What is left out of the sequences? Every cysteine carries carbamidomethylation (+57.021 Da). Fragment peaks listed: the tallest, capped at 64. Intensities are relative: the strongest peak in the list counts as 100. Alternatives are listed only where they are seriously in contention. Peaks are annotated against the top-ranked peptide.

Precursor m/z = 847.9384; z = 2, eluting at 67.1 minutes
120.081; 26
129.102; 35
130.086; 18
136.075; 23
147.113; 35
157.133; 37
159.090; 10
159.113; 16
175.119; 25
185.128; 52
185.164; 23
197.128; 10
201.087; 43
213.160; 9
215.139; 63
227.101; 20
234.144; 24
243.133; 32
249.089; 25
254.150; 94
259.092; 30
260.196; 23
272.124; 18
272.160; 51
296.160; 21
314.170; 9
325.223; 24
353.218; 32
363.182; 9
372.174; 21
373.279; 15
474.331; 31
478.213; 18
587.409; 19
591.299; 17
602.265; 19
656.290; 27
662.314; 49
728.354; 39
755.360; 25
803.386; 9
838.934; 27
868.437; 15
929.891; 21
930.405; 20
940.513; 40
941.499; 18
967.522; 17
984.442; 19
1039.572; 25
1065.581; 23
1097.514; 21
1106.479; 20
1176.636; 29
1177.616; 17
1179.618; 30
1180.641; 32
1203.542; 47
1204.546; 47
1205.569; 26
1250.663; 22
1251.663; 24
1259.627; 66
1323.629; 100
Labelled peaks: 940.513 = y8, 728.354 = y6, 129.102 = y1-H2O, 147.113 = y1, 259.092 = b2, 1176.636 = y10, 838.934 = parent-H2O++, 120.081 = imm(F), 755.360 = b6, 1039.572 = y9, 234.144 = y2, 372.174 = b3, 130.086 = y1-NH3, 478.213 = y4, 591.299 = y5, 967.522 = b8, 363.182 = y3
Peptide call: EELFHVLVHLDESK (confident, 99%)
Mods: none | Formula: C77H119N19O24 | Theoretical neutral mass: 1693.8675 Da | Protein match: Apolipophorins (100120378, A0A7M7G5E8) | Protein's organism: Nasonia vitripennis | Order not fixed by the main ion series: L7-V8

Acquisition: Source species: Nasonia vitripennis. Protein cleavage by trypsin. The mass spectrometer used for acquisition was Q Exactive HF.